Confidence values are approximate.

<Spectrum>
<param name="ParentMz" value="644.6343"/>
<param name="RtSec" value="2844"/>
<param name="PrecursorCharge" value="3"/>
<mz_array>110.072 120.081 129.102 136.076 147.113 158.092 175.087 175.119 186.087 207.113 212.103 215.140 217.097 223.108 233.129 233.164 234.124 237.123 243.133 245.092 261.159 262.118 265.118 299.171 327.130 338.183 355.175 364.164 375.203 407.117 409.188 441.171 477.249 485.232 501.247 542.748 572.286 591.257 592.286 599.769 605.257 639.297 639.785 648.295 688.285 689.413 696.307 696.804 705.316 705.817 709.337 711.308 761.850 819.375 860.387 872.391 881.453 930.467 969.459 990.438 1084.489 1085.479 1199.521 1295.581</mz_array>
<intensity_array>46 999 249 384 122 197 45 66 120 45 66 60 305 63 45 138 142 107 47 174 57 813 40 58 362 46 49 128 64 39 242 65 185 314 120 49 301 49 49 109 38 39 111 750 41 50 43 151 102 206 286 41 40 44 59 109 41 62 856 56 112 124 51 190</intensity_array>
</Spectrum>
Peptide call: FNFLNPNDPYHAYYR selected as M+1, very likely
PTMs: none
Explained intensity: 76%
Backbone bonds with an ion: 12 of 14
From protein: Splicing factor 3A subunit 1 (SF3A1, Q15459)
Position in protein: 81-95
Protein's organism: Homo sapiens
Precursor neutral mass: 1930.881 Da (M+1 peak)
Identified fragments:
immonium H 110.072
immonium F 120.081
immonium Y 136.076
y1-NH3 158.092
y1 175.119
int. NP 212.103
int. FL-CO 233.164
a2 234.124
b2-NH3 245.092
int. FL 261.159
b2 262.118
int. PND 327.130
y2 338.183
y5++ 355.175
int. NFL 375.203
b3 409.188
int. NPND 441.171
y7++ 485.232
y3 501.247
y8++ 542.748
y4 572.286
y9-NH3++ 591.257
y9++ 599.769
y10-H2O++ 639.297
y10-NH3++ 639.785
y10++ 648.295
y11-H2O++ 696.307
y11-NH3++ 696.804
y11++ 705.316
y11++ iso1 705.817
y5 709.337
y12++ 761.850
y7 969.459
y8 1084.489
y10 1295.581

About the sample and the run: This one is from Homo sapiens. Proteolysis: trypsin. Fragmentation was done with HCD.